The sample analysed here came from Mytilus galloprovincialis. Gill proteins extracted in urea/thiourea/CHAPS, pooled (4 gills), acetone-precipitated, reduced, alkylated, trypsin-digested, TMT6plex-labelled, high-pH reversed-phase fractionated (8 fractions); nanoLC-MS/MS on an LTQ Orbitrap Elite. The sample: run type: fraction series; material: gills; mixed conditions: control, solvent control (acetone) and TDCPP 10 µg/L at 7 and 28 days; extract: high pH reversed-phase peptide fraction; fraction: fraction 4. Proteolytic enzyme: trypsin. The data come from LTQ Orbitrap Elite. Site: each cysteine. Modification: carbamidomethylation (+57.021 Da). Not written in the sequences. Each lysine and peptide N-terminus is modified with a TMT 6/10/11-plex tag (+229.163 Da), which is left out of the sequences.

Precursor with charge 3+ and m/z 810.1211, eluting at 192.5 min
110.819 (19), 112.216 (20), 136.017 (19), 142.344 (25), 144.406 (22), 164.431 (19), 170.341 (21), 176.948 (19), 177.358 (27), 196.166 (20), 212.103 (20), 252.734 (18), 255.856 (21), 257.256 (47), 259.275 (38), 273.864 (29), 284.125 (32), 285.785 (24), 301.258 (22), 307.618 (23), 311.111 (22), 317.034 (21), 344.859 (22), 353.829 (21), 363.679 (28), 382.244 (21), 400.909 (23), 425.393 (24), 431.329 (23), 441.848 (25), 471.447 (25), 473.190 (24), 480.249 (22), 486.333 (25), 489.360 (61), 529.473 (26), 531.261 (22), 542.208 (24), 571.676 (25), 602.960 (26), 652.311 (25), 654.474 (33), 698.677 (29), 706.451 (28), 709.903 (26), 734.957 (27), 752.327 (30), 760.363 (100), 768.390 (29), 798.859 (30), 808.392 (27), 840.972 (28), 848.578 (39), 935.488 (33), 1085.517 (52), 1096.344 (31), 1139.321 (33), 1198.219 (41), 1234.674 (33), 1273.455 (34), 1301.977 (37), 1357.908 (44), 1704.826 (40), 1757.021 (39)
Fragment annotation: y2 +IK at 489.36, y5 +VFI at 848.58, b3 +EGD at 531.26, b5 +QT at 760.36, b8 +PNN at 1085.52
Peptide matches:
1) EGDQTPNNIPADVVFIIK, probability 0.90
Mods: only the fixed ones
Chemical formula: C104[13C]8H180N24[15N]2O33
Share of listed intensity explained: 15%
Bond coverage: 5 of 17
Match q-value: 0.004
Species: Mytilus galloprovincialis
Observed mass: 2427.341 Da
Order not shown by the fragments: E1-D3, Q4-T5, P6-N8, I9-V13, V14-I16, I17-K18